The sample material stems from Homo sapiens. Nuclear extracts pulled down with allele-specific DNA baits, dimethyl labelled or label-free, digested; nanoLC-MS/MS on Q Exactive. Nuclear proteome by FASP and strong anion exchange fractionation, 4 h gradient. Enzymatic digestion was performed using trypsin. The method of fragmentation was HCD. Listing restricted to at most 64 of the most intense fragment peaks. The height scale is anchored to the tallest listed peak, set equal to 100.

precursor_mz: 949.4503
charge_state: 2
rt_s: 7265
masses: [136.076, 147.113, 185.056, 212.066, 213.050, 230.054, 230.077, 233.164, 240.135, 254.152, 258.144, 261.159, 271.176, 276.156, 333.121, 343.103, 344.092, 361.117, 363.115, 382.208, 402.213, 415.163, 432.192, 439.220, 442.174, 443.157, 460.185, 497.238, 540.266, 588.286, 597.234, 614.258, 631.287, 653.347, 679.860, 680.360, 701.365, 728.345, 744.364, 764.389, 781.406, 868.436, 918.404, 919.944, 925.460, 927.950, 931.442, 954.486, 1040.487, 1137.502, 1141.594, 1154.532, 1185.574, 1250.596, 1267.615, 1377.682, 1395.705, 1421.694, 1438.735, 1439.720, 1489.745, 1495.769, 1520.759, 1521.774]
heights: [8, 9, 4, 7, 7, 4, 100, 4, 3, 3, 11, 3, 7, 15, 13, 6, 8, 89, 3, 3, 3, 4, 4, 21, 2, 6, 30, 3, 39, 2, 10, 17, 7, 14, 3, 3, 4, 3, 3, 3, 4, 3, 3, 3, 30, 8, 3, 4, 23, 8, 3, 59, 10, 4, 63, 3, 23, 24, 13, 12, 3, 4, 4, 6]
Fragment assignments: 147.113 is y1 +K, 276.156 is y2 +E, 439.220 is y3 +Y, 540.266 is y4 +T, 653.347 is y5 +I, 781.406 is y6 +Q, 868.436 is y7 +S, 925.460 is y8 +G, 1040.487 is y9 +D, 1154.532 is y10 +N, 1267.615 is y11 +L, 230.077 is b2 +DN, 361.117 is b3 +M, 460.185 is b4 +V, 631.287 is b5 +K(carb), 744.364 is b6 +L, 258.144 is y2-18, 764.389 is y6-17, 1137.502 is y10-17, 1250.596 is y11-17, 1421.694 is y12-17, 1520.759 is y13-17, 212.066 is b2-18, 213.050 is b2-17, 343.103 is b3-18, 344.092 is b3-17, 442.174 is b4-18, 443.157 is b4-17, 614.258 is b5-17, 333.121 is a3, 432.192 is a4, 271.176 is internal VK(carb), 136.076 is imm. Y, 1521.774 is y13-17 isotope
ID: DNMVK(carb)LNDGSQITYEK
Reliability: very strong
Other candidates: -
PTMs: carbamylation on K5 | Intensity explained: 81% | Order not fixed by the main ion series: D1-N2